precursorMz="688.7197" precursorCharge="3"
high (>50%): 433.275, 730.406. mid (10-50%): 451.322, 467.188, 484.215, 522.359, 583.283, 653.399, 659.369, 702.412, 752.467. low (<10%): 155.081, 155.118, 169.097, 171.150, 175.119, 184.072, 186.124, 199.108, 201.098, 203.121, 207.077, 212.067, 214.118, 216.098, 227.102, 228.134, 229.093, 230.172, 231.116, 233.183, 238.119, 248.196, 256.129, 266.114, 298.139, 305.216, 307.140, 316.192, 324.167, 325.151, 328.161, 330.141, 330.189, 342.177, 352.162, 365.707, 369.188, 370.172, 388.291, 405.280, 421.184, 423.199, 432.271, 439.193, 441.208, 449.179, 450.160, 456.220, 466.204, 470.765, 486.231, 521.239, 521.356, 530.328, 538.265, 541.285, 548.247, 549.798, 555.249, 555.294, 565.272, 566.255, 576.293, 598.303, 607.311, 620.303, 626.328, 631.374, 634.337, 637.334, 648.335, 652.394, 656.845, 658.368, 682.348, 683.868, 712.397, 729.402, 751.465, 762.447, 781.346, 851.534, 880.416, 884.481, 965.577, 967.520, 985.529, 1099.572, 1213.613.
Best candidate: [+304.2071]-QPEAPGTNNVVMAK[+304.2071]
ID confidence: 0.99
Mods: a TMTpro tag on the N-terminus and a TMTpro tag on K14
Formula: C77[13C]14H152N20[15N]4O27S
Calculated monoisotopic mass: 2063.1331 Da
Precursor error: +2.0 ppm
Matched intensity: 76%
Bond coverage: 12 of 13
Source protein: Rab proteins geranylgeranyltransferase component A 2 (CHML, P26374)
Protein's organism: Homo sapiens
Assigned peaks: 451.322 y1 +K[+304.2071]; 522.359 y2 +A; 653.399 y3 +M; 752.467 y4 +V; 851.534 y5 +V; 965.577 y6 +N; 433.275 b1 +[+304.2071]-Q; 530.328 b2 +P; 659.369 b3 +E; 730.406 b4 +A; 884.481 b6 +PG; 985.529 b7 +T; 1099.572 b8 +N; 1213.613 b9 +N; 712.397 b4-H2O; 967.520 b7-H2O; 405.280 a1; 631.374 a3; 702.412 a4; 155.081 PG internal; 169.097 AP internal; 186.124 NV-CO internal; 199.108 PE-CO internal; 201.098 NN-CO internal; 203.121 VM-CO internal; 214.118 NV internal; 216.098 TN internal; 227.102 PE internal; 229.093 NN internal; 231.116 VM internal; 238.119 PGT-H2O internal; 256.129 PGT internal; 298.139 PEA internal; 328.161 NNV internal; 330.141 TNN internal; 370.172 PGTN internal; 484.215 PGTNN internal; 583.283 PGTNNV internal; 305.216 tag ion

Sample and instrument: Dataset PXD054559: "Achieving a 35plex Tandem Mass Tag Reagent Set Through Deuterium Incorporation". Sample species: Homo sapiens. Conditions of this sample: material: cells. Digestion was done with trypsin. Fragmentation mode: HCD.